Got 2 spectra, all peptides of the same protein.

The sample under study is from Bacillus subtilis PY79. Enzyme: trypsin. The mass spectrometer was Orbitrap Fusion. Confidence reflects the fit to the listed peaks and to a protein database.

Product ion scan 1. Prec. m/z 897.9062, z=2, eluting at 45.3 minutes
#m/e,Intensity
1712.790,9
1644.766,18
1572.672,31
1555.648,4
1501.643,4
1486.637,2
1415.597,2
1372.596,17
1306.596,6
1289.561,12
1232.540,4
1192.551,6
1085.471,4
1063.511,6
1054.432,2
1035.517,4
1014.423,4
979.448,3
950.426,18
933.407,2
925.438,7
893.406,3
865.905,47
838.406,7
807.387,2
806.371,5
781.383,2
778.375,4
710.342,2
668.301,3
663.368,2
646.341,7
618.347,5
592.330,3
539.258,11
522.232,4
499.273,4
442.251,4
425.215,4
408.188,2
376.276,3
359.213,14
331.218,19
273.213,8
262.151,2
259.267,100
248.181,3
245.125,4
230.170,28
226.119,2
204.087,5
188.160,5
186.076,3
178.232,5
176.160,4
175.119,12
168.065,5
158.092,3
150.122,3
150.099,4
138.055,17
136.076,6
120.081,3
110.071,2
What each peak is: imm F = 120.08; imm Y = 136.08; y(1)-NH3 = 158.09; y(1) = 175.12; tag ion = 230.17; y(2)-NH3 = 245.13; y(2) = 262.15; a(1) = 331.22; b(1) = 359.21; y(3)-NH3 = 408.19; y(3) = 425.22; b(2)-CH4SO = 442.25; b(3)-CH4SO = 499.27; y(4)-NH3 = 522.23; y(4) = 539.26; b(4)-CH4SO = 646.34; y(5) = 668.30; b(4) = 710.34; y(6) = 781.38; b(5)-CH4SO = 806.37; y(7) = 838.41; p-CH4SO++ = 865.91; b(6)-CH4SO = 893.41; y(8) = 925.44; b(7)-CH4SO = 950.43; b(7) = 1014.42; b(8)-CH4SO = 1063.51; y(9) = 1085.47; b(9)-CH4SO = 1192.55; y(10) = 1232.54; y(11) = 1289.56; b(10)-CH4SO = 1306.60; y(12)-CH4SO = 1372.60
Likeliest peptide: [TMT6plex]-EM[Oxidation]GFC[Carbamidomethyl]SGIENYSR
P(correct): 99%

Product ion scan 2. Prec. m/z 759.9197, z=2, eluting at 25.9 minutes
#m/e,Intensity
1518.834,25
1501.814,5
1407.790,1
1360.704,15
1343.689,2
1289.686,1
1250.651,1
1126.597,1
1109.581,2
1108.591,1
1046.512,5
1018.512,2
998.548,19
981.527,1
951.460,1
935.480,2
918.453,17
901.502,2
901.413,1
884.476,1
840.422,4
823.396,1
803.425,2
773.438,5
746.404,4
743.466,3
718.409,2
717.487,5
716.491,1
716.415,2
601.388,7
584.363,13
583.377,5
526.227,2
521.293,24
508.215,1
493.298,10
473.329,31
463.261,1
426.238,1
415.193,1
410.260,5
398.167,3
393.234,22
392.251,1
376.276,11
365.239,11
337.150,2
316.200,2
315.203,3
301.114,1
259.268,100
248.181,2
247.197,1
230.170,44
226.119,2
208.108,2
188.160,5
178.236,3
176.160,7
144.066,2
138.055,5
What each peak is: int(QP) = 226.12; tag ion = 230.17; int(QGD) = 301.11; a(1) = 365.24; y(1) = 376.28; b(1) = 393.23; int(PQGD) = 398.17; y(2) = 473.33; a(2) = 493.30; b(2) = 521.29; int(PQGDQ) = 526.23; y(3)-H2O = 583.38; y(3)-NH3 = 584.36; y(3) = 601.39; y(4) = 716.42; a(4) = 718.41; b(4) = 746.40; y(5) = 773.44; b(5) = 803.43; y(6)-NH3 = 884.48; y(6) = 901.50; b(6) = 918.45; y(7)-NH3 = 981.53; y(7) = 998.55; a(7) = 1018.51; b(7) = 1046.51; y(8)-H2O = 1108.59; y(8)-NH3 = 1109.58; y(8) = 1126.60; p = 1518.83
Likeliest peptide: [TMT6plex]-YQPQGDQPK[TMT6plex]
P(correct): 99%

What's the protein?
UvrABC system protein B (uvrB, P37954).

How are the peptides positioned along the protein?
YQPQGDQPK (11-19), EMGFCSGIENYSR (299-311).

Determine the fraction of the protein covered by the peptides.
3% coverage, from 22 of 661 residues.